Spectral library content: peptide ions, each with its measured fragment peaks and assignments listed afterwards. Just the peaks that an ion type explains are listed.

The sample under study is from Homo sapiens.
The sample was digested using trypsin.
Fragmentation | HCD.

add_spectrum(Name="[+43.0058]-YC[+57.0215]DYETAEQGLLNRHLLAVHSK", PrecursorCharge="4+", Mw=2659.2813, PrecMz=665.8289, peaks=[(207.076,31,"b1"),(234.145,18,"y2"),(251.103,69,"internal DY-CO"),(265.118,12,"internal YE-CO"),(276.065,53,"internal C[+57.0215]D"),(279.097,23,"internal DY"),(293.114,19,"internal YE"),(353.193,13,"y3-H2O"),(367.107,17,"b2"),(371.204,38,"y3"),(408.141,15,"internal DYE"),(439.128,48,"internal C[+57.0215]DY"),(470.270,12,"y4"),(541.309,25,"y5"),(568.172,14,"internal C[+57.0215]DYE"),(644.390,15,"y11^2"),(654.396,26,"y6"),(672.704,12,"y18^3"),(700.931,12,"y12^2"),(720.430,15,"y13-H2O^2"),(727.062,14,"y19^3"),(729.438,64,"y13^2"),(765.404,19,"y20^3"),(767.478,11,"y7"),(784.959,24,"y14-NH3^2"),(793.471,42,"y14^2"),(793.972,55,"y14^2 M+1"),(818.746,18,"y21^3"),(848.985,14,"y15-H2O^2"),(857.991,50,"y15^2"),(893.510,56,"y16^2"),(935.028,12,"y17-H2O^2"),(935.528,22,"y17-NH3^2"),(944.032,100,"y17^2"),(999.550,18,"y18-H2O^2"),(1008.554,49,"y18^2"),(1009.054,73,"y18^2 M+1"),(1090.087,31,"y19^2")])
Conf.: 0.99